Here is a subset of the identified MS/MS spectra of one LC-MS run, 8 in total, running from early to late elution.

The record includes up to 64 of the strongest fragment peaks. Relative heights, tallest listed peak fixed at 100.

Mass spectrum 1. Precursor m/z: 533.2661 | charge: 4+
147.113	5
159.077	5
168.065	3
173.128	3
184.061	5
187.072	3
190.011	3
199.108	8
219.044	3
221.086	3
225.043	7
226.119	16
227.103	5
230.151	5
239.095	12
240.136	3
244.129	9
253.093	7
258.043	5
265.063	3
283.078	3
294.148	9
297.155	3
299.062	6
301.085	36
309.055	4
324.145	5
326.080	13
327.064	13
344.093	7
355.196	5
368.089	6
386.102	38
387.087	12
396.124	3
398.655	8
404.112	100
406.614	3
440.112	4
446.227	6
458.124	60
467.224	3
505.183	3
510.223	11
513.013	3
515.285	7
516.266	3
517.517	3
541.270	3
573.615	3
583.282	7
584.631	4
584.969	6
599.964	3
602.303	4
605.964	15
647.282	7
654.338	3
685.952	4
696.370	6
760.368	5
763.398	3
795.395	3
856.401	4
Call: ADKPEKEEDKSILHSEM(ox)K (90%)
Modifications: oxidation on M17
Chemical formula: C89H148N24O34S
Calculated mass: 2129.0310 Da
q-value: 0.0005
Neutral mass: 2129.035 Da
Annotation:
147.113,y1
294.148,y2
510.223,y4
647.282,y5
324.145,y5^2+
760.368,y6
602.303,y10^2+
795.395,y13^2+
573.615,y14^3+
605.964,y15^3+
187.072,b2
230.151,y2-CH4SO
446.227,y4-CH4SO
583.282,y5-CH4SO
696.370,y6-CH4SO
763.398,y13-CH4SO^2+
297.155,b3-H2O
159.077,a2

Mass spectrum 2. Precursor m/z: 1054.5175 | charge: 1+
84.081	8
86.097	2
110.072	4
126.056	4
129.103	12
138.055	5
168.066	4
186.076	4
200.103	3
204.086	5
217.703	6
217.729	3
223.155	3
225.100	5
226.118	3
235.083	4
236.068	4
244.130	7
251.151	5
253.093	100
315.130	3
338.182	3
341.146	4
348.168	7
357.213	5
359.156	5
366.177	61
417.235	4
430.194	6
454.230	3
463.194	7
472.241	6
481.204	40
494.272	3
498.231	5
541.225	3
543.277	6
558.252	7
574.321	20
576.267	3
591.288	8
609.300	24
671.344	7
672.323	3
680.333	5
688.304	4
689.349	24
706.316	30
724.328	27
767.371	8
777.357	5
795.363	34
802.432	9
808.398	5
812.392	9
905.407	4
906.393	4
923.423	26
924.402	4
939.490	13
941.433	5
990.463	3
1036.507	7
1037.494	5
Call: DHIDKDAQI (99%)
Modifications: none
Chemical formula: C44H71N13O17
Calculated mass: 1053.5091 Da
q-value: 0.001
Neutral mass: 1053.510 Da
Annotation:
574.321,y5
689.349,y6
802.432,y7
939.490,y8
253.093,b2
366.177,b3
481.204,b4
609.300,b5
724.328,b6
795.363,b7
923.423,b8
672.323,y6-NH3
463.194,b4-H2O
591.288,b5-H2O
706.316,b6-H2O
777.357,b7-H2O
905.407,b8-H2O
906.393,b8-NH3
225.100,a2
338.182,a3
767.371,a7
1036.507,precursor-H2O
1037.494,precursor-NH3
200.103,internal AQ
223.155,internal HI-CO
244.130,internal DK
251.151,internal HI
315.130,internal DAQ
357.213,internal IDK
359.156,internal DKD
430.194,internal DKDA
472.241,internal IDKD
494.272,internal HIDK
84.081,imm(K-NH3)
86.097,imm(L/I)
110.072,imm(H)

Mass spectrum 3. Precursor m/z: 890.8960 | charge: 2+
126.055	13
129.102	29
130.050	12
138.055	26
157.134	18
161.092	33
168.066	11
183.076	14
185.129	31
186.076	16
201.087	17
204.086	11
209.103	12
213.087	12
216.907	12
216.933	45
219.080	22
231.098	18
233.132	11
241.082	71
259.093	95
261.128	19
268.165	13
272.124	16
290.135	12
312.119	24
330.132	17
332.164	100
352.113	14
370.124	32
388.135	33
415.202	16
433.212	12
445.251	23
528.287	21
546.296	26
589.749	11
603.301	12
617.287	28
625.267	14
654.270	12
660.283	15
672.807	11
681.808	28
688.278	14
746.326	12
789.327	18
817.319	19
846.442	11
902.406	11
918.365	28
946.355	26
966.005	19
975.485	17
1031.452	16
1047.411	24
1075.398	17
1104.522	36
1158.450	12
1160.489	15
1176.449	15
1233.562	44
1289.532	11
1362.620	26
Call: IAM(ox)LTGKDEEEEEEAA (99%)
Modifications: oxidation on M3
Chemical formula: C72H117N17O33S
Calculated mass: 1779.7720 Da
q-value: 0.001
Neutral mass: 1779.777 Da
Annotation:
161.092,y2
290.135,y3
589.749,y10^2+
185.129,b2
332.164,b3
445.251,b4
546.296,b5
846.442,b8
975.485,b9
1104.522,b10
1233.562,b11
617.287,b11^2+
1362.620,b12
681.808,b12^2+
746.326,b13^2+
272.124,y3-H2O
268.165,b3-CH4SO
528.287,b5-H2O
415.202,b8-NH3^2+
672.807,b12-H2O^2+
157.134,a2
312.119,internal EEA-H2O
330.132,internal EEA
370.124,internal EEE-H2O
388.135,internal EEE
433.212,internal AM(ox)LT

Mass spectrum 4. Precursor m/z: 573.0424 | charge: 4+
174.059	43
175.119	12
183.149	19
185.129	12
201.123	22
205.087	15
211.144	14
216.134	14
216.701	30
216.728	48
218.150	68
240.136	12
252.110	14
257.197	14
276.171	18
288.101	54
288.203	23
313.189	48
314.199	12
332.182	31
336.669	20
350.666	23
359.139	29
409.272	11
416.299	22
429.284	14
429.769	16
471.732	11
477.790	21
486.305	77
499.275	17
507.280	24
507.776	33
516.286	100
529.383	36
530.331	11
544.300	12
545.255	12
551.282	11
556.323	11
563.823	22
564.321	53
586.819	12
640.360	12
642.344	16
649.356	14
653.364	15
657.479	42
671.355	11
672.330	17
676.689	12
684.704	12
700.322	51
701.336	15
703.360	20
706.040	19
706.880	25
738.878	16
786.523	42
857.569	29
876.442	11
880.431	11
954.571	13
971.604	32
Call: (ac)-MFKNHLEM(ox)IGRNETPSKKA (90%)
Modifications: acetylation on the N-terminus and oxidation on M8
Chemical formula: C98H161N29O30S2
Calculated mass: 2288.1406 Da
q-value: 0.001
Neutral mass: 2288.140 Da
Annotation:
218.150,y2
530.331,y5
544.300,y10^2+
738.878,y13^2+
706.040,y18^3+
174.059,b1
700.322,b5
350.666,b5^2+
471.732,b7^2+
545.255,b8^2+
880.431,b14^2+
201.123,y2-NH3
507.280,y9-NH3^2+
706.880,y13-CH4SO^2+
672.330,a5
313.189,internal PSK

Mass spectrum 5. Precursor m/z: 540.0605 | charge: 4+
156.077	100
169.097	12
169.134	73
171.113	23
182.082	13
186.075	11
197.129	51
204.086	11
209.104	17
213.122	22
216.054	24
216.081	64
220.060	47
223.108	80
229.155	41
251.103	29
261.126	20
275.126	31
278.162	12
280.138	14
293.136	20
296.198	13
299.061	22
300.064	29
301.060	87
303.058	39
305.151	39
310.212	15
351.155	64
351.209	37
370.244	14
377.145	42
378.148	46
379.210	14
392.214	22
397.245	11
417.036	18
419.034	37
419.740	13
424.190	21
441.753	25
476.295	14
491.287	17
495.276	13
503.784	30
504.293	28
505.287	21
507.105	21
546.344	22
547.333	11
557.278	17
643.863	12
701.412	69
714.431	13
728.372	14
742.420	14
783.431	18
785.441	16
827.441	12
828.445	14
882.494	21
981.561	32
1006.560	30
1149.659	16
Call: AVPVVAHHAAVVPAHPVLVHH (90%)
Modifications: none
Chemical formula: C101H157N31O22
Calculated mass: 2156.2119 Da
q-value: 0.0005
Neutral mass: 2156.213 Da
Annotation:
156.077,y1
293.136,y2
505.287,y4
701.412,y6
351.209,y6^2+
419.740,y7^2+
1006.560,y9
503.784,y9^2+
742.420,y14^2+
171.113,b2
882.494,b9
441.753,b9^2+
275.126,y2-H2O
280.138,internal HAA
296.198,internal VPV
310.212,internal PVL
379.210,internal HAAV
504.293,internal PVVAH
546.344,internal PVLVH

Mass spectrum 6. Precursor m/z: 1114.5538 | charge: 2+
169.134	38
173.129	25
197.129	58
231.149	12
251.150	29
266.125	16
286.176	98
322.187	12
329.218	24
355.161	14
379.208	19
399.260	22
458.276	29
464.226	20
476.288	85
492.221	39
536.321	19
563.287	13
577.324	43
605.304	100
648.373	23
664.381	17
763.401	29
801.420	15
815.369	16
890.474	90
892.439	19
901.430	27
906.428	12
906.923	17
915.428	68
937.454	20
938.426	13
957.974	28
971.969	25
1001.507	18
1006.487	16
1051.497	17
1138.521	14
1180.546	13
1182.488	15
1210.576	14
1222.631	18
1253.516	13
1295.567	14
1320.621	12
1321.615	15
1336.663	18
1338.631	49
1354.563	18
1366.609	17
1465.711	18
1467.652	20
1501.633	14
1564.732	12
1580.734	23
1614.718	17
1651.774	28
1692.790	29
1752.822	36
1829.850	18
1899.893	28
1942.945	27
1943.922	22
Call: SLKFTADENGFQPEGAHLPVA (99%)
Modifications: none
Chemical formula: C100H150N26O32
Calculated mass: 2227.0909 Da
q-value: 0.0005
Neutral mass: 2227.093 Da
Annotation:
286.176,y3
399.260,y4
536.321,y5
664.381,y7
890.474,y9
1222.631,y12
1336.663,y13
1465.711,y14
1580.734,y15
1651.774,y16
1752.822,y17
1899.893,y18
329.218,b3
476.288,b4
648.373,b6
763.401,b7
892.439,b8
1006.487,b9
1210.576,b11
1338.631,b12
1564.732,b14
1692.790,b16
1829.850,b17
915.428,b17^2+
1942.945,b18
971.969,b18^2+
1001.507,y10-NH3
458.276,b4-H2O
1320.621,b12-H2O
1321.615,b12-NH3
906.428,b17-H2O^2+
906.923,b17-NH3^2+
173.129,a2
169.134,internal PV-CO
197.129,internal PV
251.150,internal HL
266.125,internal GAH
322.187,internal AHL
355.161,internal QPE
379.208,internal GAHL
492.221,internal PEGAH
605.304,internal PEGAHL

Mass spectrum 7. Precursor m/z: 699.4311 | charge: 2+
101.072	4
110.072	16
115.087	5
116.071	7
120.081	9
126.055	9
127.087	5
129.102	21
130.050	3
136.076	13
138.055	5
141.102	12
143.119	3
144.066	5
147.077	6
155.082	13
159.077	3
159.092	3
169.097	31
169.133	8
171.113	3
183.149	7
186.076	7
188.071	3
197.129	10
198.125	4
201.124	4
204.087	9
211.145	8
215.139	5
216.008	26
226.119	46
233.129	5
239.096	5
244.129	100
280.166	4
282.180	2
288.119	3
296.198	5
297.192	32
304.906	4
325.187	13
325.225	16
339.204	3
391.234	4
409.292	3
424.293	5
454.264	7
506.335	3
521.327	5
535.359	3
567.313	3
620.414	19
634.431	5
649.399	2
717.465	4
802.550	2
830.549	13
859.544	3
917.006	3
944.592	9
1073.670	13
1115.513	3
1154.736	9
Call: GPAVPVKPVVPLPAG (99%)
Modifications: none
Chemical formula: C67H112N16O16
Calculated mass: 1396.8442 Da
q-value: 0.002
Neutral mass: 1396.848 Da
Annotation:
147.077,y2
244.129,y3
454.264,y5
1073.670,y11
155.082,b2
226.119,b3
325.187,b4
649.399,b7
944.592,b10
521.327,b11^2+
1154.736,b12
339.204,y4-H2O
127.087,a2
198.125,a3
297.192,a4
282.180,internal LPA
296.198,internal VPV
325.225,internal PVK
424.293,internal VPVK
506.335,internal PVVPL
620.414,internal PVKPVV

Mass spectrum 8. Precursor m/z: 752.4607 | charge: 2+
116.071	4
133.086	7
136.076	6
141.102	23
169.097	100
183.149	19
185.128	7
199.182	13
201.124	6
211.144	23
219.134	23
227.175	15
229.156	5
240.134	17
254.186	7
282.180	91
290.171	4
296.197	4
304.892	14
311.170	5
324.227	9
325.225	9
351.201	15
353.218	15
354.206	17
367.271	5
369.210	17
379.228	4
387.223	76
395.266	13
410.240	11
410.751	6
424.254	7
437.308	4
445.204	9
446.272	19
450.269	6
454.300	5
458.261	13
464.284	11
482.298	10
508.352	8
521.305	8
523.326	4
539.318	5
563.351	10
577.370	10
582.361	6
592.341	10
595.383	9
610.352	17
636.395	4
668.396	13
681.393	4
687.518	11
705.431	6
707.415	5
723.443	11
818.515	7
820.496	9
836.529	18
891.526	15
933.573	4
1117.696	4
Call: ILPLASIGAPIAPALS (99%)
Modifications: none
Chemical formula: C71H122N16O19
Calculated mass: 1502.9072 Da
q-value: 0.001
Neutral mass: 1502.907 Da
Annotation:
219.134,y2
290.171,y3
387.223,y4
458.261,y5
668.396,y7
227.175,b2
324.227,b3
437.308,b4
508.352,b5
595.383,b6
836.529,b9
933.573,b10
1117.696,b12
201.124,y2-H2O
369.210,y4-H2O
891.526,y10-H2O
577.370,b6-H2O
818.515,b9-H2O
199.182,a2
240.134,internal APA
282.180,internal PLA
353.218,internal APIA
395.266,internal LPLA
450.269,internal PIAPA
482.298,internal PLASI
539.318,internal PLASIG
563.351,internal PIAPAL

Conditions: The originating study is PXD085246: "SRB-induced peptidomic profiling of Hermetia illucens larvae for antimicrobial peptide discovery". The sample was sourced from Hermetia illucens. Whole larvae collected 24 h after injection were ground in liquid nitrogen and lysed in 8 M urea with protease inhibitor, sonicated and centrifuged; peptides were collected by ultrafiltration and analysed by EASY-nLC 1200 nanoLC-MS/MS on a Q Exactive HF-X. The sample: material: whole larvae; time: fifth-instar larvae, 24 h after challenge; treatment: untreated control; extract: 8 M urea lysate, ultrafiltration filtrate (peptides). The peptides went into the measurement without being digested by a protease. Data were collected with HCD fragmentation on Q Exactive HF-X.